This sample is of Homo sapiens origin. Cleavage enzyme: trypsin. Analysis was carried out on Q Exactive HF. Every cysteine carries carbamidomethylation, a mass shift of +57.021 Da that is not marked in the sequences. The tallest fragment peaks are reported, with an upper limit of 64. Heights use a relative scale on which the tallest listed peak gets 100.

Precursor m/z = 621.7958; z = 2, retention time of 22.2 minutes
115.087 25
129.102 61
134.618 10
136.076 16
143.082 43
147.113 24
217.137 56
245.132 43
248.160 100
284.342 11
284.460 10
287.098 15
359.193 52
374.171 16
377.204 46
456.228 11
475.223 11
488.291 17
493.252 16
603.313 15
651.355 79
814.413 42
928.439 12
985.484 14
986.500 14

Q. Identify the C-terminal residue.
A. Lysine (K)

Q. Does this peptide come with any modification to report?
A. The answer is no.

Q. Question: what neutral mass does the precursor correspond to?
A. 1241.577 Da, i.e. (m/z − 1.00728) × 2.

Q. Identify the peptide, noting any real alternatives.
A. AADGNYYNARK
Posterior probability: 99%

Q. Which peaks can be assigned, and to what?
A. a2 115.087, y1-H2O 129.102, imm Y 136.076, b2 143.082, y1 147.113, DGN internal 287.098, y7-NH3++ 456.228, y4 488.291, y8++ 493.252, y5 651.355, y6 814.413, y8 985.484